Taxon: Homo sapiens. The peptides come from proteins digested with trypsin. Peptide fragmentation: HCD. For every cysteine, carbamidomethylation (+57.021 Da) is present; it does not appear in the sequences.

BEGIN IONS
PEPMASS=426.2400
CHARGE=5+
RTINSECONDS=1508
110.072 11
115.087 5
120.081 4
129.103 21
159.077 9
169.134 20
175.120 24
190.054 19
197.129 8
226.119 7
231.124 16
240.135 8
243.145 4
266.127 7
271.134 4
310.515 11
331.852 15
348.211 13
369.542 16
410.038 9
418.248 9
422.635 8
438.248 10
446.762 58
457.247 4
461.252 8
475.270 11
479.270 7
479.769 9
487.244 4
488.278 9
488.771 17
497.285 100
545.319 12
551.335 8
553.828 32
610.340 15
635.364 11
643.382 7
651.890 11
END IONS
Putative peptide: [+42.0106]-M[+15.9949]NKHQKPVLTGQRFKTR - 99%
Monoisotopic mass: 2126.1531 Da
Share of listed intensity explained: 67%
Source protein: eIF5-mimic protein 1 (BZW2, Q9Y6E2)
Protein positions: 1-17
Observed mass: 2126.164 Da
Residues the ladder does not order: N2-K6, P7-V8, Q12-R13, F14-T16
Annotation:
* 497.285 = y8++
* 446.762 = y7++
* 553.828 = y9++
* 175.120 = y1
* 169.134 = internal PV-CO
* 190.054 = b1
* 488.771 = y8-NH3++
* 545.319 = y9-NH3++
* 110.072 = imm(H)
* 651.890 = y11++
* 438.248 = y7-NH3++
* 488.278 = y8-H2O++
* 159.077 = internal TG
* 418.248 = y6++
* 551.335 = y4
* 197.129 = internal PV
* 422.635 = parent-H2O^5
* 643.382 = y11-NH3++
* 266.127 = internal HQ
* 243.145 = internal NK
* 120.081 = imm(F)